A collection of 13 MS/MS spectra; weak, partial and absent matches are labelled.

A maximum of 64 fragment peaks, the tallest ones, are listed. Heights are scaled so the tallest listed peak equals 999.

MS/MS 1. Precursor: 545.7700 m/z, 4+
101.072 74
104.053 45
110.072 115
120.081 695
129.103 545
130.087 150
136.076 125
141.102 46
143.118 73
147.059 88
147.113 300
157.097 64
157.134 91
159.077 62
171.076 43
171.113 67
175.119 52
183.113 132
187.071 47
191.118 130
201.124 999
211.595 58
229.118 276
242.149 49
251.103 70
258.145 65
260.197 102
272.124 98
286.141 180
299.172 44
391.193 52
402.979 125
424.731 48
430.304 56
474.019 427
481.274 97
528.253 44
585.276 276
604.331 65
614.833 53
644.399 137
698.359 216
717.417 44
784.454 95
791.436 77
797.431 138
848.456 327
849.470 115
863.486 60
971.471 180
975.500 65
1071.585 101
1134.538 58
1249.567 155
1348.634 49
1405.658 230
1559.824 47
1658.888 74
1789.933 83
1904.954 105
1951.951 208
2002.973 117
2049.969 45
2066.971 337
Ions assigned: y(1) +K = 147.113; y(5) = 604.331; y(6) +I = 717.417; y(8) +EE = 975.500; y(16) = 1951.951; y(17) +D = 2066.971; b(2) +LD = 229.118; y(1)-H2O = 129.103; y(1)-NH3 = 130.087; y(2)-NH3 = 258.145; y(17)-CH4SO = 2002.973; a(2) = 201.124; immonium Q = 101.072; immonium M = 104.053
Match: LDAEMRDM[+15.9949]VKEEISELQK
Reliability: tentative
Not ruled out: LDAEM[+15.9949]RDMVKEEISELQK (tentative)
The doubt is over which residue is modified.
Source protein: Peptide chain release factor 1 (prfA, P45872); Location: 69-86

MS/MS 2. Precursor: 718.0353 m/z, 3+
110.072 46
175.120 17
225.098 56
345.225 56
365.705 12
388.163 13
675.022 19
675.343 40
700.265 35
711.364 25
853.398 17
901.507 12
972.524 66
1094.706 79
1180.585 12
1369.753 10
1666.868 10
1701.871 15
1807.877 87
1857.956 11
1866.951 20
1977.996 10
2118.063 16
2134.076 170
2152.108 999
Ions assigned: y(1) +R = 175.120; y(3) +LG = 345.225; y(6)++ +RND = 365.705; y(8) +LE = 972.524; y(14) = 1666.868; y(16) +AE = 1866.951; y(17)+++ +R = 675.022; b(7) = 853.398; b(10) +LVD = 1180.585; b(15) = 1807.877; b(17) +LG = 1977.996; precursor = 2152.108; immonium H = 110.072
Match: ERAEHVMLVDLERNDLGR
Reliability: fairly confident
Not ruled out: none
PTMs: none; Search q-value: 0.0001; Source protein: Aminodeoxychorismate synthase component 1 (pabB, P28820); Location: 308-325

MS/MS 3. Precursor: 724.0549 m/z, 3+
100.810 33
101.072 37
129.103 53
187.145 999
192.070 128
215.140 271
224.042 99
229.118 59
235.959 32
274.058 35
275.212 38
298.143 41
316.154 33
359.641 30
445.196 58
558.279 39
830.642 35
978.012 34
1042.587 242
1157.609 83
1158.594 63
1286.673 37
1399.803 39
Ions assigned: y(2) +KK = 275.212; y(9) = 1042.587; y(10) +D = 1157.609; b(2) +TI = 215.140; y(1)-H2O = 129.103; a(2) = 187.145; int LD = 229.118; int DSLE = 445.196; immonium Q = 101.072
Match: TILDSLEIQDPDLAEEIKK
Reliability: tentative
Not ruled out: none

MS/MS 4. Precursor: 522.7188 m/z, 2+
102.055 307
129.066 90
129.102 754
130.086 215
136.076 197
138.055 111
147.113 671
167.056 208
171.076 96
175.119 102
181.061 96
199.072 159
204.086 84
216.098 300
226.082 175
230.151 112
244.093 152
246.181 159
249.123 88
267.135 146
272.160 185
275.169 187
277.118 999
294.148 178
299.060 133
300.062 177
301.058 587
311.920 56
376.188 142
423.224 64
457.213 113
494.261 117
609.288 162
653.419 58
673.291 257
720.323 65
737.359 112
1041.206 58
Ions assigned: y(1) +K = 147.113; y(2) +M[+15.9949] = 294.148; y(3) +Y = 457.213; y(5) +DT = 673.291; b(2) +NE = 244.093; y(1)-H2O = 129.102; y(1)-NH3 = 130.086; y(2)-CH4SO = 230.151; y(4)-CH4SO = 494.261; y(5)-CH4SO = 609.288; b(2)-H2O = 226.082; a(2) = 216.098; immonium E = 102.055; immonium Y = 136.076
Match: NEQDTYM[+15.9949]K
Reliability: confident
Not ruled out: none
PTMs: oxidation on M7; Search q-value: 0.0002

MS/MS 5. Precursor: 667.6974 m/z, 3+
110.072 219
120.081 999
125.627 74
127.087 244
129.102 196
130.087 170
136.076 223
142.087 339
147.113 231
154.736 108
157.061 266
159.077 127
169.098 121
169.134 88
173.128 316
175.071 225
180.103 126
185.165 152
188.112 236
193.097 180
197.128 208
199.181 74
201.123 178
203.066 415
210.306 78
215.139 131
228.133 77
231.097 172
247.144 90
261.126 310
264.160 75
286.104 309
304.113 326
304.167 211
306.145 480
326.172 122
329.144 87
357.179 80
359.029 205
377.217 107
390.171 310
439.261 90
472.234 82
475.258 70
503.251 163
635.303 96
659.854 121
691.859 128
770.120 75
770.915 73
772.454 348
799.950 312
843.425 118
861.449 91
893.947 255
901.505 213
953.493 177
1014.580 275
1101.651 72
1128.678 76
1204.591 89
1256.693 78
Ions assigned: y(1) +K = 147.113; y(7) = 772.454; y(8) +E = 901.505; y(9) +L = 1014.580; y(11) +EI = 1256.693; y(15)++ = 799.950; b(2) +SD = 203.066; b(3) +T = 304.113; y(1)-H2O = 129.102; y(1)-NH3 = 130.087; y(2)-NH3 = 201.123; b(3)-H2O = 286.104; a(2) = 175.071; int VGA = 228.133; int EPV = 326.172
Match: SDTVGAITEILEPVKETAK
Reliability: fairly confident
Not ruled out: none
PTMs: none; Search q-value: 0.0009; Source protein: Uncharacterized protein YjlC (yjlC, O34633); Location: 67-85

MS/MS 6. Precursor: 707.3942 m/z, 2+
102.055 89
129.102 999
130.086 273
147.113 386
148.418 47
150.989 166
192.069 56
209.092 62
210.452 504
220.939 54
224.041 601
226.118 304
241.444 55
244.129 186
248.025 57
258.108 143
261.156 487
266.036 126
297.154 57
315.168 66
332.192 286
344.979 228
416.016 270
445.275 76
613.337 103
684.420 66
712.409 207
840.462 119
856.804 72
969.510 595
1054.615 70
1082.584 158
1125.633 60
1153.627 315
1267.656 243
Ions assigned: y(1) +K = 147.113; y(2) +N = 261.156; y(3) +A = 332.192; y(4) +L = 445.275; b(6) = 613.337; b(7) +V = 712.409; b(8) +Q = 840.462; b(9) +E = 969.510; b(10) +L = 1082.584; b(11) +A = 1153.627; b(12) +N = 1267.656; y(1)-H2O = 129.102; y(1)-NH3 = 130.086; y(2)-NH3 = 244.129; y(3)-NH3 = 315.168; a(11) = 1125.633; int QE = 258.108; immonium E = 102.055
Match: RAGINTVQELANK
Reliability: confident
Not ruled out: none
PTMs: none; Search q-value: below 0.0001; Source protein: DNA-directed RNA polymerase subunit alpha (rpoA, P20429); Location: 268-280

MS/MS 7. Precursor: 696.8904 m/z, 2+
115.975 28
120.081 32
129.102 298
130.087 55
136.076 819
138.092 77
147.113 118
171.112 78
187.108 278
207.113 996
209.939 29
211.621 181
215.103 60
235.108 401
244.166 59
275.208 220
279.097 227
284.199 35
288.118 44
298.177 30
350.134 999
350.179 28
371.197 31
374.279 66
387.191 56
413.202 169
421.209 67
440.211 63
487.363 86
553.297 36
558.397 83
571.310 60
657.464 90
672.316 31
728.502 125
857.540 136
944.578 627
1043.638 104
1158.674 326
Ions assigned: y(1) +K = 147.113; y(2) +K = 275.208; y(3) +V = 374.279; y(4) +L = 487.363; y(5) +A = 558.397; y(6) +V = 657.464; y(7) +A = 728.502; y(8) +E = 857.540; y(9) +S = 944.578; y(10) +V = 1043.638; y(11) +D = 1158.674; b(2) +AY = 235.108; b(3) +D = 350.134; y(1)-H2O = 129.102; y(1)-NH3 = 130.087; a(2) = 207.113; int AV = 171.112; int VS = 187.108; int DV = 215.103; int YD = 279.097; int VAL = 284.199; int SEA = 288.118; immonium Y = 136.076
Match: AYDVSEAVALVKK
Reliability: confident
Not ruled out: none
PTMs: none; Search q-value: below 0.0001; Source protein: Large ribosomal subunit protein uL1 (rplA, Q06797); Location: 20-32

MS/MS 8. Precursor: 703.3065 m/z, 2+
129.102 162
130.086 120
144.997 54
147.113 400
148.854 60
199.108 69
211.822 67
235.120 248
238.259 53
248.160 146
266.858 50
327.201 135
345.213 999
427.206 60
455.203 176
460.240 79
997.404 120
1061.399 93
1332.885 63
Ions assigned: y(1) +K = 147.113; y(2) +T = 248.160; y(3) +P = 345.213; y(4) +D = 460.240; b(4) = 455.203; b(10) = 1061.399; y(1)-H2O = 129.102; y(1)-NH3 = 130.086; y(3)-H2O = 327.201; b(10)-CH4SO = 997.404; a(4) = 427.206; int PT = 199.108; int PH = 235.120
Match: YGPHTM[+15.9949]AGDDPTK
Reliability: fairly confident
Not ruled out: none
PTMs: oxidation on M6; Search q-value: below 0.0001; Source protein: Pyruvate dehydrogenase E1 component subunit alpha (pdhA, P21881); Location: 271-283

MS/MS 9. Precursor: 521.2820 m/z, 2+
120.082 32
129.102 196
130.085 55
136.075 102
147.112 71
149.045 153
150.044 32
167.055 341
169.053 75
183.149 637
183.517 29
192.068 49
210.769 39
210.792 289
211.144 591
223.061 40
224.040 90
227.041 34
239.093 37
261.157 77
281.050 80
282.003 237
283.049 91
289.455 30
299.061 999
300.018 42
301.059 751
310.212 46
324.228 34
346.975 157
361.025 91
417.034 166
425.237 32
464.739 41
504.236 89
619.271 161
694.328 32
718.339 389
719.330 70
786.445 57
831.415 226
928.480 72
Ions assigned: y(1) +K = 147.112; y(2) +N = 261.157; y(4) +DQ = 504.236; y(5) +D = 619.271; y(6) +V = 718.339; y(7) +L = 831.415; y(8) +P = 928.480; y(8)++ = 464.739; b(2) +LP = 211.144; b(3) +L = 324.228; y(1)-H2O = 129.102; y(1)-NH3 = 130.085; a(2) = 183.149; int PLV = 310.212; int PLVD = 425.237
Match: LPLVDDQNK
Reliability: confident
Not ruled out: none
PTMs: none; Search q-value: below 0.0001; Source protein: Inosine-5'-monophosphate dehydrogenase (guaB, P21879); Location: 186-194

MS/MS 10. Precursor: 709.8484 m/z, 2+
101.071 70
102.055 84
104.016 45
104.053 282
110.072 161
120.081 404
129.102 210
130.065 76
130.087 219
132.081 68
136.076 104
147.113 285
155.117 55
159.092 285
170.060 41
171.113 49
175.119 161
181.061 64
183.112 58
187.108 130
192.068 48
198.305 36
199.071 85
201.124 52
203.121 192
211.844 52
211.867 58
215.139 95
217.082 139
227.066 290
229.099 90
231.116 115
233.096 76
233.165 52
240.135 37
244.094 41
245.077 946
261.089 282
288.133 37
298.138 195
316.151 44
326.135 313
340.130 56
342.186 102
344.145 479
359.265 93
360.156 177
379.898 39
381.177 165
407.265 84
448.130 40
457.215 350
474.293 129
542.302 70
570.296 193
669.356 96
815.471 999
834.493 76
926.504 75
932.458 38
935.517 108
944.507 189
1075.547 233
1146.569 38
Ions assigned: y(1) +K = 147.113; y(3) +LV = 359.265; y(4) +D = 474.293; y(7) +PMI = 815.471; y(8) +E = 944.507; y(9) +M = 1075.547; b(2) +ED = 245.077; b(3) +V = 344.145; y(1)-H2O = 129.102; y(1)-NH3 = 130.087; y(8)-H2O = 926.504; b(2)-H2O = 227.066; b(3)-H2O = 326.135; a(1) = 102.055; a(2) = 217.082; a(3) = 316.151; int VM-CO = 203.121; int PM = 229.099; int VM = 231.116; int ME-CO = 233.096; int ME = 261.089; int PMI = 342.186; int VME = 360.156; int VMEP = 457.215; int PMIDL = 570.296; immonium M = 104.053
Match: EDVMEPMIDLVK
Reliability: confident
Not ruled out: none
PTMs: none; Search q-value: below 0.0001; Source protein: Putative formate dehydrogenase YrhE (yrhE, Q795Y4); Location: 228-239

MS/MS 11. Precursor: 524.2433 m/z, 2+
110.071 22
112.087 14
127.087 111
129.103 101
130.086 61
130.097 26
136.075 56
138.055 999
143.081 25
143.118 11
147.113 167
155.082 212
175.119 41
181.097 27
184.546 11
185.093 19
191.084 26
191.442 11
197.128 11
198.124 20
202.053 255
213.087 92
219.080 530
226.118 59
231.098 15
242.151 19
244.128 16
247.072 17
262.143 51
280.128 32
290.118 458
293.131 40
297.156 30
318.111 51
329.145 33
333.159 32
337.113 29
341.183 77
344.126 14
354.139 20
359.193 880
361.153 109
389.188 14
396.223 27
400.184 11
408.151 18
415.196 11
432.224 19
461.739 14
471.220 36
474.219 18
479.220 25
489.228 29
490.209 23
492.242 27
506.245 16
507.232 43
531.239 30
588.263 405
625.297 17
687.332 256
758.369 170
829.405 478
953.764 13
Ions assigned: y(1) +K = 147.113; y(2) +D = 262.143; y(3) +P = 359.193; y(4) +D = 474.219; y(5) +G = 531.239; y(6) +G = 588.263; y(7) +V = 687.332; y(8) +A = 758.369; y(9) +A = 829.405; b(2) +AM[+15.9949] = 219.080; b(3) +A = 290.118; b(4) +A = 361.153; y(1)-H2O = 129.103; y(1)-NH3 = 130.086; y(2)-H2O = 244.128; y(3)-H2O = 341.183; b(2)-CH4SO = 155.082; b(3)-CH4SO = 226.118; b(4)-CH4SO = 297.156; b(5)-CH4SO = 396.223; b(8)-CH4SO = 625.297; a(2) = 191.084; a(4) = 333.159; precursor-CH4SO++ = 492.242; int AA = 143.081; int DP-CO = 185.093; int DP = 213.087; int AAV = 242.151; int VGGD = 329.145; int M[+15.9949]AAV = 389.188
Match: AM[+15.9949]AAVGGDPDK
Reliability: confident
Not ruled out: none
PTMs: oxidation on M2; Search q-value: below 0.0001; Source protein: Aconitate hydratase A (citB, P09339); Location: 113-123

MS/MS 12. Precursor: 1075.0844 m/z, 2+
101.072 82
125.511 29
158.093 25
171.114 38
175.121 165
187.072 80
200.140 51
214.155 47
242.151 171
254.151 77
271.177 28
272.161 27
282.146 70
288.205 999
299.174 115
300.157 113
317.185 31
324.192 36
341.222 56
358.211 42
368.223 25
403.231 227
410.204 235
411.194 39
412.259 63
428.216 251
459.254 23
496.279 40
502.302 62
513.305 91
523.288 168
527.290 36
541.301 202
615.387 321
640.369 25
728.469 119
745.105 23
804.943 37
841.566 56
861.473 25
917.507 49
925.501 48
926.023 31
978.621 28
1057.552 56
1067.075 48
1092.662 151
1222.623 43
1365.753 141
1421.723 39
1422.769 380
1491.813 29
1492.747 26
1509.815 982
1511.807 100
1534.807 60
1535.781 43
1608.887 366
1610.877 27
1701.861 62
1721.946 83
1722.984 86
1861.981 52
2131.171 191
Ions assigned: y(1) +R = 175.121; y(2) +L = 288.205; y(3) +D = 403.231; y(4) +V = 502.302; y(5) +L = 615.387; y(6) +I = 728.469; y(7) +L = 841.566; y(8) +H = 978.621; y(9) +N = 1092.662; y(12) +GTD = 1365.753; y(13) +G = 1422.769; y(14) +S = 1509.815; y(15) +V = 1608.887; y(15)++ = 804.943; y(16) +L = 1721.946; y(16)++ = 861.473; y(17)++ +Q = 925.501; b(2) +EG = 187.072; b(3) +I = 300.157; b(4) +Q = 428.216; b(5) +L = 541.301; b(6) +V = 640.369; b(14) = 1421.723; b(15) +I = 1534.807; b(18) +LVD = 1861.981; y(1)-NH3 = 158.093; y(2)-NH3 = 271.177; y(14)-H2O = 1491.813; b(3)-H2O = 282.146; b(4)-H2O = 410.204; b(4)-NH3 = 411.194; b(5)-H2O = 523.288; a(3) = 272.161; a(5) = 513.305; int GI = 171.114; int IQ-CO = 214.155; int IQ = 242.151; int GIQ = 299.174; int QLV = 341.222; int GIQL = 412.259; immonium Q = 101.072
Match: EGIQLVSGGTDNHLILVDLR
Reliability: confident
Not ruled out: none
PTMs: none; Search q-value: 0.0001; Source protein: Serine hydroxymethyltransferase (glyA, P39148); Location: 299-318

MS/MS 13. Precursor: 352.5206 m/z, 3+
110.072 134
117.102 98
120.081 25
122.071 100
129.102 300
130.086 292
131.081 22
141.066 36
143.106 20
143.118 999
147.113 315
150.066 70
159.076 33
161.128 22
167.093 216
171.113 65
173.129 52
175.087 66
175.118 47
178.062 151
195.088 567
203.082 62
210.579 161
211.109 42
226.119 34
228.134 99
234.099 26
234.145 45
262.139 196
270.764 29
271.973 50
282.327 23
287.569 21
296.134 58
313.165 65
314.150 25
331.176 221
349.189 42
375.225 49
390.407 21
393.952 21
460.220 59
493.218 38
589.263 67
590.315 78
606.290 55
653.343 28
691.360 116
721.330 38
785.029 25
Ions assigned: y(1) +K = 147.113; y(2) +D = 262.139; y(3) +I = 375.225; y(6) +GGT = 590.315; y(7) +T = 691.360; b(2) +GL = 171.113; b(3) +G = 228.134; y(1)-H2O = 129.102; y(1)-NH3 = 130.086; a(2) = 143.118; int TG-CO = 131.081; int TG-H2O = 141.066; int TG = 159.076; int GH-CO = 167.093; int GH = 195.088; int GHT = 296.134; immonium H = 110.072
Match: GLGHTGGTIDK
Reliability: confident
Not ruled out: none
PTMs: none; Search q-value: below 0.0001; Source protein: Pyrimidine-nucleoside phosphorylase (pdp, P39142); Location: 113-123

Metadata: organism=Bacillus subtilis subsp. subtilis str. 168. Enzyme used for proteolysis: trypsin. Acquisition instrument: Q Exactive.